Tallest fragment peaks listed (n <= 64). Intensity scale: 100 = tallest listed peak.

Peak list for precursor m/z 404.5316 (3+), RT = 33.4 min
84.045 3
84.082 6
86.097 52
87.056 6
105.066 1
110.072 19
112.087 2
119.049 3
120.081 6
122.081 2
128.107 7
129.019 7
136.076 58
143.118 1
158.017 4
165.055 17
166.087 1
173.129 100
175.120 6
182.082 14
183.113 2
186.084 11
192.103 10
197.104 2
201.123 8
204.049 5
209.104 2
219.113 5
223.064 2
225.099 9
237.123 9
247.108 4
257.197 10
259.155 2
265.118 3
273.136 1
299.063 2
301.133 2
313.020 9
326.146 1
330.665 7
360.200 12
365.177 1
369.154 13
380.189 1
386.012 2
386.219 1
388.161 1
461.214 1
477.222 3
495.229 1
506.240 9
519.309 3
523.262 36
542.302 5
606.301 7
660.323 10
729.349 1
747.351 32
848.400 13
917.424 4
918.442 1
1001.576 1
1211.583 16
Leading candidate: SIYTSHYANR (prob. 99%)
Backbone bonds with an ion: 7 of 9
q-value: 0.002
Taxon: Homo sapiens
Observed mass: 1210.573 Da
Residues the ladder does not order: S1-I2, A8-N9
Assigned peaks: 86.097 = imm. L/I, 87.056 = imm. N, 110.072 = imm. H, 112.087 = imm. R-NH3, 136.076 = imm. Y, 173.129 = a2, 175.120 = y1, 183.113 = b2-H2O, 197.104 = int. SH-CO, 201.123 = b2, 225.099 = int. SH, 237.123 = int. YT-CO, 247.108 = int. YT-H2O, 265.118 = int. YT, 273.136 = int. HY-CO, 301.133 = int. HY, 326.146 = int. TSH, 330.665 = y5++, 360.200 = y3, 365.177 = y6-H2O++, 388.161 = int. SHY, 506.240 = y8++, 523.262 = y4, 660.323 = y5, 729.349 = y6-H2O, 747.351 = y6, 848.400 = y7, 1211.583 = prec

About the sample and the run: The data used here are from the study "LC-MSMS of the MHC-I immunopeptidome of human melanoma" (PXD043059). Species of origin: Homo sapiens. The sample: extract: MHC class I immunoprecipitated peptides. These are peptides measured without any protease digest. Tandem mass spectra were obtained on orbitrap.